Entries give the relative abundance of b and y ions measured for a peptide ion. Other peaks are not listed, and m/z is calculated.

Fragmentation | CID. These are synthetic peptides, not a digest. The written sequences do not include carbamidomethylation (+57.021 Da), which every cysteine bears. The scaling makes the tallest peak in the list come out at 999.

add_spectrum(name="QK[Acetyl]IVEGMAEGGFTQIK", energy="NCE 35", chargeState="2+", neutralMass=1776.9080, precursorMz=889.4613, data=[(260.197, 30, "y2"), (299.171, 70, "b2"), (388.255, 120, "y3"), (412.255, 110, "b3"), (440.232, 20, "y8++"), (450.236, 50, "b8++"), (475.751, 20, "y9++"), (489.303, 170, "y4"), (511.324, 80, "b4"), (514.758, 30, "b9++"), (541.271, 40, "y10++"), (543.268, 100, "b10++"), (569.782, 60, "y11++"), (634.303, 70, "y12++"), (636.372, 150, "y5"), (640.366, 150, "b5"), (645.313, 20, "b12++"), (683.837, 80, "y13++"), (693.393, 200, "y6"), (695.837, 60, "b13++"), (697.388, 90, "b6"), (740.379, 110, "y14++"), (750.414, 699, "y7"), (759.867, 110, "b14++"), (816.409, 340, "b15++"), (825.432, 430, "y15++"), (828.428, 260, "b7"), (879.457, 839, "y8"), (899.466, 50, "b8"), (950.494, 629, "y9"), (1028.508, 150, "b9"), (1081.535, 230, "y10"), (1085.530, 70, "b10"), (1138.556, 999, "y11"), (1142.551, 60, "b11"), (1267.599, 749, "y12"), (1289.620, 130, "b12"), (1366.667, 619, "y13"), (1390.667, 50, "b13"), (1479.751, 340, "y14"), (1518.726, 90, "b14"), (1631.810, 160, "b15"), (1649.857, 50, "y15")])

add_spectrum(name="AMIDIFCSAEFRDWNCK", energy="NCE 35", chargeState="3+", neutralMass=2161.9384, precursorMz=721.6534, data=[(316.169, 20, "b3"), (431.196, 40, "b4"), (513.235, 20, "y7++"), (544.280, 70, "b5"), (577.756, 50, "y8++"), (607.266, 20, "y4"), (613.275, 20, "y9++"), (656.791, 60, "y10++"), (691.348, 40, "b6"), (736.806, 150, "y11++"), (810.340, 589, "y12++"), (866.882, 200, "y13++"), (924.396, 739, "y14++"), (980.938, 999, "y15++"), (1009.448, 10, "b9"), (1046.458, 20, "y16++")])

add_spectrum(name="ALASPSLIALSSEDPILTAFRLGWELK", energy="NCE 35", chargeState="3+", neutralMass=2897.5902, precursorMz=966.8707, data=[(343.198, 20, "b4"), (610.843, 20, "y10++"), (632.340, 10, "y5"), (640.366, 40, "b7"), (667.385, 20, "y11++"), (723.927, 20, "y12++"), (753.451, 70, "b8"), (772.453, 110, "y13++"), (824.488, 70, "b9"), (829.967, 60, "y14++"), (894.488, 180, "y15++"), (901.525, 20, "y7"), (937.572, 300, "b10"), (981.520, 420, "y17++"), (1024.604, 50, "b11"), (1038.062, 350, "y18++"), (1048.594, 20, "y8"), (1073.581, 579, "y19++"), (1077.594, 20, "b21++"), (1111.636, 40, "b12"), (1119.631, 410, "y9"), (1130.123, 200, "y20++"), (1134.136, 10, "b22++"), (1162.647, 20, "b23++"), (1186.665, 90, "y21++"), (1220.679, 50, "y10"), (1230.181, 100, "y22++"), (1240.678, 30, "b13"), (1255.686, 30, "b24++"), (1278.707, 999, "y23++"), (1320.208, 30, "b25++"), (1322.223, 250, "y24++"), (1333.763, 30, "y11"), (1357.742, 390, "y25++"), (1376.750, 20, "b26++"), (1543.900, 20, "y13")])

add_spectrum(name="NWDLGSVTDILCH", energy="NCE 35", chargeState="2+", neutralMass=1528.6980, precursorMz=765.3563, data=[(301.130, 250, "b2"), (316.107, 80, "y2"), (416.156, 320, "b3"), (429.191, 260, "y3"), (501.240, 40, "y9++"), (529.241, 220, "b4"), (542.276, 160, "y4"), (586.262, 130, "b5"), (615.295, 10, "y11++"), (657.302, 230, "y5"), (673.294, 100, "b6"), (708.335, 120, "y12++"), (758.350, 320, "y6"), (772.362, 30, "b7"), (857.419, 250, "y7"), (873.410, 90, "b8"), (944.451, 310, "y8"), (988.437, 70, "b9"), (1001.472, 999, "y9"), (1101.521, 160, "b10"), (1114.556, 310, "y10"), (1214.605, 50, "b11"), (1229.583, 549, "y11"), (1374.636, 20, "b12")])

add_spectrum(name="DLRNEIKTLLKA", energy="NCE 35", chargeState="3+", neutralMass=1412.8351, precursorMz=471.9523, data=[(218.150, 96, "y2"), (314.656, 38, "b5++"), (331.234, 96, "y3"), (337.234, 115, "y6++"), (371.198, 38, "b6++"), (385.219, 269, "b3"), (393.776, 999, "y7++"), (435.246, 58, "b7++"), (444.318, 134, "y4"), (458.297, 38, "y8++"), (485.769, 77, "b8++"), (499.262, 58, "b4"), (515.319, 19, "y9++"), (542.311, 154, "b9++"), (545.366, 461, "y5"), (593.369, 77, "y10++"), (598.854, 307, "b10++"), (628.305, 941, "b5"), (662.901, 365, "b11++"), (673.461, 192, "y6"), (741.389, 884, "b6"), (869.484, 115, "b7")])

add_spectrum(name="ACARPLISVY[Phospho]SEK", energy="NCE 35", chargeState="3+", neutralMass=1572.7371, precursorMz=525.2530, data=[(230.110, 10, "b4++"), (232.075, 80, "b2"), (278.637, 10, "b5++"), (303.112, 30, "b3"), (335.179, 60, "b6++"), (353.146, 50, "y5++"), (363.187, 30, "y3"), (391.721, 280, "b7++"), (396.662, 350, "y6++"), (435.237, 140, "b8++"), (453.204, 70, "y7++"), (459.213, 40, "b4"), (484.771, 50, "b9++"), (509.746, 50, "y8++"), (558.273, 20, "y9++"), (606.217, 280, "y4"), (636.323, 80, "y10++"), (649.802, 20, "b11++"), (669.350, 130, "b6"), (671.842, 999, "y11++"), (705.286, 110, "y5"), (714.323, 30, "b12++"), (751.857, 40, "y12++"), (782.434, 210, "b7"), (792.318, 300, "y6"), (869.466, 40, "b8"), (905.402, 10, "y7"), (1115.538, 10, "y9")])

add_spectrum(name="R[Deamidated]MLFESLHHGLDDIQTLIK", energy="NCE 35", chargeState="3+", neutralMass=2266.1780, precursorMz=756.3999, data=[(260.197, 20, "y2"), (289.133, 20, "b2"), (402.217, 30, "b3"), (474.329, 20, "y4"), (549.285, 10, "b4"), (576.785, 10, "b9++"), (602.387, 40, "y5"), (605.295, 10, "b10++"), (626.848, 150, "y11++"), (661.837, 30, "b11++"), (678.328, 30, "b5"), (695.378, 140, "y12++"), (715.471, 100, "y6"), (719.351, 40, "b12++"), (776.864, 10, "b13++"), (795.436, 350, "y14++"), (830.498, 100, "y7"), (833.406, 10, "b14++"), (859.957, 480, "y15++"), (933.491, 999, "y16++"), (945.525, 120, "y8"), (947.959, 10, "b16++"), (990.033, 869, "y17++"), (1004.501, 20, "b17++"), (1015.503, 10, "b8"), (1055.554, 320, "y18++"), (1058.609, 30, "y9"), (1061.043, 20, "b18++"), (1115.631, 120, "y10"), (1252.690, 30, "y11")])

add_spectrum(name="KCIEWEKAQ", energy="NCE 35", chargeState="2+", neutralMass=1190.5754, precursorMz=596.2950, data=[(218.114, 200, "y2"), (266.133, 12, "b4++"), (289.133, 125, "b2"), (346.208, 400, "y3"), (359.173, 12, "b5++"), (402.217, 162, "b3"), (423.694, 37, "b6++"), (475.251, 325, "y4"), (487.742, 25, "b7++"), (523.260, 712, "b8++"), (531.260, 237, "b4"), (532.247, 312, "y8++"), (661.330, 599, "y5"), (717.339, 237, "b5"), (790.373, 450, "y6"), (846.381, 450, "b6"), (903.457, 475, "y7"), (974.476, 500, "b7"), (1045.514, 437, "b8"), (1063.488, 999, "y8")])

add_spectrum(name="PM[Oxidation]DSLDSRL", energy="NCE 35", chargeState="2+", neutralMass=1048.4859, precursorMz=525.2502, data=[(245.095, 140, "b2"), (288.203, 20, "y2"), (360.122, 110, "b3"), (375.235, 999, "y3"), (447.154, 50, "b4"), (459.703, 140, "b8++"), (476.724, 30, "y8++"), (490.262, 130, "y4"), (560.238, 30, "b5"), (603.346, 80, "y5"), (675.265, 609, "b6"), (690.378, 140, "y6"), (805.405, 390, "y7"), (918.399, 10, "b8"), (952.440, 70, "y8")])

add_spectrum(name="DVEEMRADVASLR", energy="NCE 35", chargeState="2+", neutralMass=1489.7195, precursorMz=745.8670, data=[(288.203, 20, "y2"), (344.145, 20, "b3"), (375.235, 30, "y3"), (444.257, 20, "y8++"), (446.272, 50, "y4"), (473.188, 30, "b4"), (509.777, 330, "y9++"), (545.341, 669, "y5"), (574.298, 240, "y10++"), (602.269, 20, "b11++"), (604.228, 10, "b5"), (638.819, 50, "y11++"), (658.811, 10, "b12++"), (660.367, 80, "y6"), (688.354, 999, "y12++"), (731.405, 140, "y7"), (760.329, 30, "b6"), (831.367, 80, "b7"), (946.393, 579, "b8"), (1045.462, 60, "b9"), (1116.499, 60, "b10"), (1203.531, 50, "b11"), (1316.615, 80, "b12")])

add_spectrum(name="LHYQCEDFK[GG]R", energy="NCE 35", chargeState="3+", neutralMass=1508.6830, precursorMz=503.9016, data=[(175.119, 70, "y1"), (251.150, 310, "b2"), (271.640, 30, "b4++"), (282.666, 120, "y3++"), (340.180, 100, "y4++"), (351.655, 50, "b5++"), (404.701, 50, "y5++"), (414.214, 80, "b3"), (416.176, 100, "b6++"), (417.257, 250, "y2"), (473.690, 190, "b7++"), (484.716, 999, "y6++"), (542.272, 150, "b4"), (547.224, 40, "b8++"), (548.746, 30, "y7++"), (564.325, 290, "y3"), (630.277, 559, "y8++"), (668.293, 40, "b9++"), (679.352, 410, "y4"), (698.807, 400, "y9++"), (702.303, 100, "b5"), (808.395, 60, "y5"), (831.345, 70, "b6"), (946.372, 70, "b7"), (968.425, 50, "y6")])

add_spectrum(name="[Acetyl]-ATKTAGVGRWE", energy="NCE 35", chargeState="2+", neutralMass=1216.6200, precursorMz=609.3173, data=[(215.103, 10, "b2"), (334.140, 40, "y2"), (343.198, 50, "b3"), (364.701, 40, "b8++"), (442.751, 80, "b9++"), (444.245, 100, "b4"), (490.241, 60, "y3"), (502.270, 190, "y9++"), (515.282, 80, "b5"), (535.791, 80, "b10++"), (547.262, 400, "y4"), (552.793, 210, "y10++"), (572.304, 10, "b6"), (646.331, 120, "y5"), (671.372, 30, "b7"), (703.352, 649, "y6"), (728.394, 20, "b8"), (774.389, 659, "y7"), (875.437, 999, "y8"), (884.495, 80, "b9"), (1003.532, 40, "y9")])